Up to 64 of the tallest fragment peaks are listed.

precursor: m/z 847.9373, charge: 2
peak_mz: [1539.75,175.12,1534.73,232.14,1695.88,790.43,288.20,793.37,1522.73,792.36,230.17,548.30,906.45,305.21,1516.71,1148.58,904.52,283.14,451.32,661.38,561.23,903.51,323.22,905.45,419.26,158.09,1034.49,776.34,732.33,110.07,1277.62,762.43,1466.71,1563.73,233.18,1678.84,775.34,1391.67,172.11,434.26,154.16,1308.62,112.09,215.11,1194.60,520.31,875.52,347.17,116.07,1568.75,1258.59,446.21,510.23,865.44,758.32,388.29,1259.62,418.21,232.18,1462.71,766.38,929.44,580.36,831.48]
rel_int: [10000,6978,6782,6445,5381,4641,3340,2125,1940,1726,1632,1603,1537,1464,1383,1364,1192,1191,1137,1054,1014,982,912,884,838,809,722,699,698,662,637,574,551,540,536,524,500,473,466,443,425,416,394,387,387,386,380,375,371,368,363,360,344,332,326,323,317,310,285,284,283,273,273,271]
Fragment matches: y1 +R 175.12; y2 +G 232.14; y3 +D 347.17; y4 +Y 510.23; y7 +PGQ 792.36; y8 +I 905.45; y9 +E 1034.49; b1 +[TMTpro]-N 419.26; b2 +E 548.30; b3 +L 661.38; b4 +E 790.43; b5 +I 903.51; y1-NH3 158.09; y2-NH3 215.11; y7-NH3 775.34; a2 520.31; a4 762.43; a5 875.52; internal PGQ 283.14; internal PGQY 446.21; internal PGQYD 561.23; imm(R-NH3) 112.09; whole tag 305.21
Shortlist:
* [TMTpro]-NELEIPGQYDGR, probability 99%
Modified residues: a TMTpro tag on the N-terminus
Theoretical neutral mass: 1693.8596 Da
Explained intensity: 40%
Backbone bonds with an ion: 9 of 11
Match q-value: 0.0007
Organism: Homo sapiens
Observed mass: 1693.860 Da
Order taken from the database: P6-Q8

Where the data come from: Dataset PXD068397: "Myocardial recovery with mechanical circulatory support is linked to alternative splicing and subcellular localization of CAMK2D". Sample species: Homo sapiens. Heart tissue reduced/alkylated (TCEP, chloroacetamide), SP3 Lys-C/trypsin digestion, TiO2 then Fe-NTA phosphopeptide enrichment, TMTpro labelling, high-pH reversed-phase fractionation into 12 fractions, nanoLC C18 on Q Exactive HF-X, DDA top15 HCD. Protein digestion was performed with trypsin. The measurements were made on Q Exactive HF-X. Peaks come from MaxQuant's processed lists, in which most multiply charged fragments are given as 1+.